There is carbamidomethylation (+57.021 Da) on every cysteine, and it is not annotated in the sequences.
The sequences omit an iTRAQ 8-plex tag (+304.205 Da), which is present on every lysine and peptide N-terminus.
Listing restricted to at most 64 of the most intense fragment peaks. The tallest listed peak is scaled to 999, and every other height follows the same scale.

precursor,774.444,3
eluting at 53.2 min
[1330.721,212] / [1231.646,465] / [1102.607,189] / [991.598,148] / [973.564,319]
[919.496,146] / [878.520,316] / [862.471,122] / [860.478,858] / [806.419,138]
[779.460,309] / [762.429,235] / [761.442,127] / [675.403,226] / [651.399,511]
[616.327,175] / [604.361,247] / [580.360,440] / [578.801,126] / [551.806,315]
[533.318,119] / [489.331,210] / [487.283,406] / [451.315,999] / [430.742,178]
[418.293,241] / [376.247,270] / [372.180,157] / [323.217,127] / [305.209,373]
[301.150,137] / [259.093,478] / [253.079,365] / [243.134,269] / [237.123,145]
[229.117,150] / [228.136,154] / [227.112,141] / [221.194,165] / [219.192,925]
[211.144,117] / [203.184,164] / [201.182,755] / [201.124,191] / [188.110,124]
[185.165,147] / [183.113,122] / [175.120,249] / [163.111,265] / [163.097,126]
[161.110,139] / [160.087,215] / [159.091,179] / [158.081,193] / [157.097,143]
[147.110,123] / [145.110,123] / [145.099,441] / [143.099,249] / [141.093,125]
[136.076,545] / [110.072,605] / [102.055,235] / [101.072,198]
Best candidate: AIN[+0.9840]AGQIEEVIVQAEK
Reliability: 0.99
Alternatives: none
PTMs: deamidation on N3
Elemental formula: C88[13C]14H173N25[15N]2O33
Explained intensity: 38%
Bonds covered: 14 of 15
Observed mass: 2320.310 Da
Order taken from the database: G5-Q6
Peak labels:
[1330.721,212] b10 / [1231.646,465] b9 / [1102.607,189] b8 / [991.598,148] y6 / [973.564,319] b7
[919.496,146] ? / [878.520,316] y5 / [862.471,122] ? / [860.478,858] b6 / [806.419,138] ?
[779.460,309] y4 / [762.429,235] y4-NH3 / [761.442,127] y4-H2O / [675.403,226] b4 / [651.399,511] y3
[616.327,175] ? / [604.361,247] b3 / [580.360,440] y2 / [578.801,126] ? / [551.806,315] ?
[533.318,119] ? / [489.331,210] b2 / [487.283,406] ? / [451.315,999] y1 / [430.742,178] ?
[418.293,241] ? / [376.247,270] b1 / [372.180,157] int(IEE) / [323.217,127] ? / [305.209,373] ?
[301.150,137] ? / [259.093,478] ? / [253.079,365] ? / [243.134,269] ? / [237.123,145] ?
[229.117,150] ? / [228.136,154] ? / [227.112,141] ? / [221.194,165] ? / [219.192,925] ?
[211.144,117] ? / [203.184,164] ? / [201.182,755] ? / [201.124,191] ? / [188.110,124] ?
[185.165,147] ? / [183.113,122] ? / [175.120,249] ? / [163.111,265] ? / [163.097,126] ?
[161.110,139] ? / [160.087,215] ? / [159.091,179] ? / [158.081,193] ? / [157.097,143] ?
[147.110,123] ? / [145.110,123] ? / [145.099,441] ? / [143.099,249] ? / [141.093,125] ?
[136.076,545] ? / [110.072,605] ? / [102.055,235] imm(E) / [101.072,198] imm(Q)

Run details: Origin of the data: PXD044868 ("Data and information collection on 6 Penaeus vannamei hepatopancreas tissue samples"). Sampled organism(s): Penaeus vannamei. Proteins were proteolysed with trypsin. The measurements were made on Q Exactive HF.